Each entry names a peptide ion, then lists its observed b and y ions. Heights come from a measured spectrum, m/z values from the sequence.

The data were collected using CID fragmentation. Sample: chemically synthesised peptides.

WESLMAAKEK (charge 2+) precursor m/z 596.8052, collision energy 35
- 276.155; 0.032 (y2)
- 316.129; 0.222 (b2)
- 339.186; 0.016 (y6 2+)
- 403.161; 0.095 (b3)
- 404.250; 0.063 (y3)
- 439.244; 0.095 (y8 2+)
- 475.287; 0.111 (y4)
- 503.766; 0.048 (y9 2+)
- 516.245; 0.016 (b4)
- 523.752; 0.032 (b9 2+)
- 546.325; 0.190 (y5)
- 647.286; 0.032 (b5)
- 677.365; 0.286 (y6)
- 718.323; 0.016 (b6)
- 789.360; 0.048 (b7)
- 790.449; 0.159 (y7)
- 877.481; 1.000 (y8)
- 917.455; 0.032 (b8)
- 1006.524; 0.079 (y9)
- 1046.498; 0.111 (b9)

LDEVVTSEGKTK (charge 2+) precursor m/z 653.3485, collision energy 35
- 229.118; 0.180 (b2)
- 248.160; 0.070 (y2)
- 358.161; 0.260 (b3)
- 375.703; 0.020 (y7 2+)
- 376.255; 0.020 (y3)
- 425.237; 0.040 (y8 2+)
- 433.277; 0.210 (y4)
- 457.229; 0.280 (b4)
- 474.772; 0.060 (y9 2+)
- 529.772; 0.040 (b10 2+)
- 539.293; 0.600 (y10 2+)
- 556.298; 0.120 (b5)
- 562.320; 0.110 (y5)
- 580.296; 0.030 (b11 2+)
- 596.806; 0.180 (y11 2+)
- 649.352; 0.010 (y6)
- 744.377; 0.010 (b7)
- 750.399; 1.000 (y7)
- 849.468; 0.960 (y8)
- 873.420; 0.040 (b8)
- 930.441; 0.030 (b9)
- 948.536; 0.270 (y9)
- 1058.536; 0.050 (b10)
- 1077.579; 0.090 (y10)
- 1159.584; 0.110 (b11)
- 1192.606; 0.020 (y11)

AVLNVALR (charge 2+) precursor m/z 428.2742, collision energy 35
- 171.113; 0.340 (b2)
- 175.119; 0.210 (y1)
- 229.658; 0.020 (y4 2+)
- 284.197; 0.160 (b3)
- 288.203; 0.180 (y2)
- 343.221; 0.440 (y6 2+)
- 359.240; 0.430 (y3)
- 392.756; 0.080 (y7 2+)
- 398.240; 0.160 (b4)
- 458.309; 0.140 (y4)
- 497.308; 0.210 (b5)
- 568.345; 0.090 (b6)
- 572.352; 0.380 (y5)
- 681.429; 0.090 (b7)
- 685.436; 1.000 (y6)

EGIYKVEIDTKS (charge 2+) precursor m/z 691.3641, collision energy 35
- 234.145; 0.070 (y2)
- 300.155; 0.080 (b3)
- 335.193; 0.580 (y3)
- 345.695; 0.050 (b6 2+)
- 450.219; 0.170 (y4)
- 460.258; 0.010 (y8 2+)
- 463.219; 0.050 (b4)
- 541.790; 0.120 (y9 2+)
- 563.304; 0.180 (y5)
- 574.795; 0.030 (b10 2+)
- 591.314; 0.060 (b5)
- 598.332; 0.050 (y10 2+)
- 626.843; 0.390 (y11 2+)
- 638.843; 0.200 (b11 2+)
- 791.415; 0.320 (y7)
- 819.425; 0.230 (b7)
- 919.509; 0.220 (y8)
- 932.509; 0.260 (b8)
- 1047.536; 1.000 (b9)
- 1082.573; 0.190 (y9)
- 1148.583; 0.380 (b10)

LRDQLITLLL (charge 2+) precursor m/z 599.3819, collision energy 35
- 245.186; 0.080 (y2)
- 358.270; 0.010 (y3)
- 420.751; 0.020 (b7 2+)
- 459.318; 0.080 (y4)
- 477.293; 0.360 (b8 2+)
- 533.835; 1.000 (b9 2+)
- 572.402; 0.020 (y5)
- 626.362; 0.020 (b5)
- 739.446; 0.150 (b6)
- 840.494; 0.070 (b7)
- 953.578; 0.310 (b8)
- 1066.662; 0.030 (b9)

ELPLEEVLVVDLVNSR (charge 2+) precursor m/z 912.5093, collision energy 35
- 262.151; 0.010 (y2)
- 340.187; 0.060 (b3)
- 376.194; 0.200 (y3)
- 451.259; 0.020 (y8 2+)
- 453.271; 0.020 (b4)
- 475.262; 0.180 (y4)
- 557.335; 0.020 (y10 2+)
- 582.313; 0.040 (b5)
- 588.346; 0.210 (y5)
- 686.378; 0.040 (y12 2+)
- 703.373; 0.900 (y6)
- 711.356; 0.110 (b6)
- 791.446; 0.910 (y14 2+)
- 802.442; 1.000 (y7)
- 810.424; 0.310 (b7)
- 847.988; 0.090 (y15 2+)
- 901.510; 0.530 (y8)
- 923.508; 0.210 (b8)
- 1014.594; 0.500 (y9)
- 1022.577; 0.670 (b9)
- 1113.663; 0.160 (y10)
- 1121.645; 0.510 (b10)
- 1236.672; 0.120 (b11)
- 1242.705; 0.150 (y11)
- 1349.756; 0.170 (b12)
- 1371.748; 0.060 (y12)
- 1448.825; 0.270 (b13)
- 1562.868; 0.060 (b14)
- 1581.885; 0.040 (y14)
- 1649.900; 0.030 (b15)

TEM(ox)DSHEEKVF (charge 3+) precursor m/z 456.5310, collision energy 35
- 166.086; 0.070 (y1)
- 231.098; 0.190 (b2)
- 265.155; 0.040 (y2)
- 359.129; 0.020 (b6 2+)
- 378.133; 0.010 (b3)
- 393.250; 0.010 (y3)
- 394.701; 0.020 (y6 2+)
- 423.650; 0.060 (b7 2+)
- 438.217; 0.530 (y7 2+)
- 493.160; 0.140 (b4)
- 495.730; 0.150 (y8 2+)
- 522.292; 0.030 (y4)
- 552.219; 0.050 (b9 2+)
- 569.248; 1.000 (y9 2+)
- 601.753; 0.080 (b10 2+)
- 633.769; 0.170 (y10 2+)
- 651.335; 0.050 (y5)

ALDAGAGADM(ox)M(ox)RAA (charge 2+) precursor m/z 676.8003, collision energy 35
- 300.155; 0.110 (b3)
- 317.193; 0.060 (y3)
- 371.193; 0.090 (b4)
- 428.214; 0.080 (b5)
- 463.197; 0.020 (y9 2+)
- 464.229; 0.080 (y4)
- 491.708; 0.080 (y10 2+)
- 499.251; 0.310 (b6)
- 527.226; 0.220 (y11 2+)
- 556.273; 0.100 (b7)
- 584.740; 0.400 (y12 2+)
- 596.758; 0.390 (b12 2+)
- 611.264; 0.190 (y5)
- 627.310; 0.230 (b8)
- 632.276; 0.990 (b13 2+)
- 641.282; 0.070 (y13 2+)
- 726.291; 0.420 (y6)
- 742.337; 0.100 (b9)
- 797.328; 0.220 (y7)
- 854.349; 1.000 (y8)
- 889.372; 0.060 (b10)
- 925.387; 0.260 (y9)
- 982.408; 0.510 (y10)
- 1036.407; 0.060 (b11)
- 1053.445; 0.100 (y11)
- 1168.472; 0.070 (y12)

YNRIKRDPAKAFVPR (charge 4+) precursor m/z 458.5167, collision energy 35
- 175.119; 0.010 (y1)
- 272.172; 0.100 (y2)
- 295.176; 0.020 (y5 2+)
- 359.224; 0.060 (y6 2+)
- 371.240; 0.130 (y3)
- 372.209; 0.030 (b9 3+)
- 394.742; 0.020 (y7 2+)
- 414.907; 0.160 (b10 3+)
- 416.251; 0.020 (b6 2+)
- 428.923; 0.020 (y11 3+)
- 434.215; 0.020 (b3)
- 438.586; 0.270 (b11 3+)
- 443.269; 0.450 (y8 2+)
- 473.764; 1.000 (b7 2+)
- 487.609; 0.050 (b12 3+)
- 518.309; 0.200 (y4)
- 520.632; 0.050 (b13 3+)
- 547.299; 0.020 (b4)
- 557.809; 0.090 (b9 2+)
- 589.346; 0.150 (y5)
- 621.857; 0.230 (b10 2+)
- 657.375; 0.030 (b11 2+)
- 717.441; 0.020 (y6)

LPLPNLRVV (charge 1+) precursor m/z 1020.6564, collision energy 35
- 324.228; 0.030 (b3)
- 373.256; 0.060 (y3)
- 421.281; 0.040 (b4)
- 486.340; 0.100 (y4)
- 535.324; 0.250 (b5)
- 600.383; 0.010 (y5)
- 648.408; 0.170 (b6)
- 697.436; 0.560 (y6)
- 804.509; 1.000 (b7)
- 810.520; 0.120 (y7)
- 903.577; 0.560 (b8)
- 907.572; 0.070 (y8)

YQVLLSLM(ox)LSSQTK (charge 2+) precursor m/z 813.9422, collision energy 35
- 248.160; 0.062 (y2)
- 292.129; 0.312 (b2)
- 376.219; 0.125 (y3)
- 391.198; 0.156 (b3)
- 463.251; 0.406 (y4)
- 504.282; 0.094 (b4)
- 550.283; 0.844 (y5)
- 562.305; 0.219 (y10 2+)
- 617.366; 0.406 (b5)
- 618.847; 0.125 (y11 2+)
- 663.367; 0.219 (y6)
- 668.381; 0.156 (y12 2+)
- 704.398; 0.062 (b6)
- 732.411; 0.500 (y13 2+)
- 923.487; 0.062 (y8)
- 964.517; 0.094 (b8)
- 1010.519; 1.000 (y9)
- 1077.601; 0.750 (b9)
- 1123.603; 0.531 (y10)
- 1164.633; 0.125 (b10)
- 1236.687; 0.500 (y11)
- 1251.665; 0.188 (b11)
- 1335.755; 0.500 (y12)
- 1379.724; 0.094 (b12)
- 1463.814; 0.062 (y13)
- 1480.772; 0.281 (b13)